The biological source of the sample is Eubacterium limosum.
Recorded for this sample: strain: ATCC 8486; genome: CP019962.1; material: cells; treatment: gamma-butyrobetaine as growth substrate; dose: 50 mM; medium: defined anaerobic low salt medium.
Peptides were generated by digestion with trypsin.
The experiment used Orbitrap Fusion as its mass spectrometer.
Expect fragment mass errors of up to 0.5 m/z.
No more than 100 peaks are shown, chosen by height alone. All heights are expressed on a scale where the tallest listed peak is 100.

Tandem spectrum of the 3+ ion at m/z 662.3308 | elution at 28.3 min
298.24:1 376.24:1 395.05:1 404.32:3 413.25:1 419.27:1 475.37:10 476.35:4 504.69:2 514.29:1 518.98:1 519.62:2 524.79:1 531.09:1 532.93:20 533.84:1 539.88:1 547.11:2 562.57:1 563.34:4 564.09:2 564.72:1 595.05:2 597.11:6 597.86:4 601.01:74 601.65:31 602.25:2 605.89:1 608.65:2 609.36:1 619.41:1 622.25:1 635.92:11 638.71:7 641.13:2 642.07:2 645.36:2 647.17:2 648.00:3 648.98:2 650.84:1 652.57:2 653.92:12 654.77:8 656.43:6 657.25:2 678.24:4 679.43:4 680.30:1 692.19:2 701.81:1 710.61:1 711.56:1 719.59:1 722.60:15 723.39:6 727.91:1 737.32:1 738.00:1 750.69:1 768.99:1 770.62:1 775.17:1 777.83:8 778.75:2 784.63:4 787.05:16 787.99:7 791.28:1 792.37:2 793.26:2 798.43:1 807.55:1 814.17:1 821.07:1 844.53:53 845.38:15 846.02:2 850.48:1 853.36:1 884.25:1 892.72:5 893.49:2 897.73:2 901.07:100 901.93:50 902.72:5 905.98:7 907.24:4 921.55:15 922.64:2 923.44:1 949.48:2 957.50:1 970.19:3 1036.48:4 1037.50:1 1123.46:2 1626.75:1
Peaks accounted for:
678.24,y_5+
475.37,y_7++ +RD
532.93,y_8++ +D
653.92,y_10++ +LE
722.60,y_11++ +H
787.05,y_12++ +E
844.53,y_13++ +D
563.34,y_13+++
901.07,y_14++ +L
601.01,y_14+++
638.71,y_15+++ +I
679.43,b_6+
792.37,b_7+ +L
921.55,b_8+ +E
1036.48,b_9+ +D
784.63,b_13++
905.98,b_15++ +NE
777.83,y_12-H2O++
656.43,parent-H2O+++
680.30,b_6+ iso1
922.64,b_8+ iso1
1037.50,b_9+ iso1
Leading candidate: AILDEHLEDRDFINER
Match probability: 99%
Competing matches: n/a
Modifications: none